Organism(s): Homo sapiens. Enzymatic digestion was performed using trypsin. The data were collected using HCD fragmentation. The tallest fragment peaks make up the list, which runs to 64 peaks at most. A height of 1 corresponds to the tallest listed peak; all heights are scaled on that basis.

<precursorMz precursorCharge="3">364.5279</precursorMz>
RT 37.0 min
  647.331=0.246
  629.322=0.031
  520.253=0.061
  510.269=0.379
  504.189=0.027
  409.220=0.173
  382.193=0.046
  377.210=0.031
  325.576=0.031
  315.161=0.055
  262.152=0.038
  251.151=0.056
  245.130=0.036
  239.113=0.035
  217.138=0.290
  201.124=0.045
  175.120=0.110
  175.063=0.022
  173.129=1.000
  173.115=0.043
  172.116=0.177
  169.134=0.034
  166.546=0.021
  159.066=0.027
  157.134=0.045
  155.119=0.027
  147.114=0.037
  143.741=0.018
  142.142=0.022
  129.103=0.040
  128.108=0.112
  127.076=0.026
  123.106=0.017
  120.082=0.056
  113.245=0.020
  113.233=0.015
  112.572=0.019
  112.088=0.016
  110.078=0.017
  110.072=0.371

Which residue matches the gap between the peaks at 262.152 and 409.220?
The gap comes to 147.068. The residue that fits is phenylalanine (F), residue mass 147.068.

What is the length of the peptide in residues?
It contains 9 residues.

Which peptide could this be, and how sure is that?
SLMIHTFSR
Reliability: confident, 99%

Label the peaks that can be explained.
* 110.072 = Imm-H
* 112.088 = Imm-R-NH3
* 120.082 = Imm-F
* 173.129 = a2
* 175.120 = y1
* 201.124 = b2
* 239.113 = int HT
* 251.151 = int IH
* 262.152 = y2
* 315.161 = y5-H2O^2
* 382.193 = int MIH
* 409.220 = y3
* 510.269 = y4
* 629.322 = y5-H2O
* 647.331 = y5

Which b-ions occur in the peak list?
b2.

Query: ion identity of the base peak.
At m/z 173.129 the ion is a2, which denotes the first 2 residues (SL), charge 1+, minus CO.

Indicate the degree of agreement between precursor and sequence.
Calculated m/z: 364.5271; error: +2.3 ppm.

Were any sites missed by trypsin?
It has none.